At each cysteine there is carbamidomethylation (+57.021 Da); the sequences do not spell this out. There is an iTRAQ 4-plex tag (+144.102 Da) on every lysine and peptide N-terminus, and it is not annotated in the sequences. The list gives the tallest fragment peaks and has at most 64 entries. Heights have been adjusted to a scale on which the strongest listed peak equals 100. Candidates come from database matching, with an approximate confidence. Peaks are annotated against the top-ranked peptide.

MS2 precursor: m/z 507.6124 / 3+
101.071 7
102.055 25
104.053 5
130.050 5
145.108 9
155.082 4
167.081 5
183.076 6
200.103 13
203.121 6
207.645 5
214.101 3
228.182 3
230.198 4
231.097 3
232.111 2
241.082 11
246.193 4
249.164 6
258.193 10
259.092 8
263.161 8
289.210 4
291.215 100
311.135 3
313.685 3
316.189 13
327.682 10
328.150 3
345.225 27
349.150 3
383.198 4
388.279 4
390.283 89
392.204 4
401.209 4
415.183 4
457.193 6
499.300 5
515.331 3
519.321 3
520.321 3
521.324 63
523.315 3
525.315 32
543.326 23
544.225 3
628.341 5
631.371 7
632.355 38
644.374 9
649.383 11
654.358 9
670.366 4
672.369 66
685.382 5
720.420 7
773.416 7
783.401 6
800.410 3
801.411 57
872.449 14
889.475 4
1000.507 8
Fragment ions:
Q immonium	101.071
E immonium	102.055
M immonium	104.053
whole tag	145.108
int AQ	200.103
a1	230.198
int TE	231.097
int EE-H2O	241.082
b1	258.193
int EE	259.092
y1	291.215
int PTE	328.150
b2	345.225
y2	390.283
int SPTE	415.183
int PTEE	457.193
a4	515.331
y3	521.324
b4-H2O	525.315
b4	543.326
y4-H2O	631.371
y4-NH3	632.355
a5	644.374
y4	649.383
b5-H2O	654.358
b5	672.369
y5	720.420
a6	773.416
b6-H2O	783.401
b6	801.411
b7	872.449
b8	1000.507
Candidates:
- LSPTEEAQMVK | very high, 99%
Mods: only the fixed ones; Formula: C60[13C]6H113N15[15N]2O21S; Calculated monoisotopic mass: 1519.8160 Da; Error: -0.4 ppm; Matched intensity: 82%; Bond coverage: 9 of 10; Protein: L-lactate dehydrogenase (Ldhal6b, Q8BVP2); Position in protein: 358-368; Measured neutral mass: 1519.815 Da; Order taken from the database: P3-T4

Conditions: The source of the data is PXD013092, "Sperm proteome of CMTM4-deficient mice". Taxonomy: Mus musculus. The sample: material: sperm; itraq mix: Cmtm4 knockout and wild type. Proteins were cut into peptides with trypsin. Acquired on Q Exactive.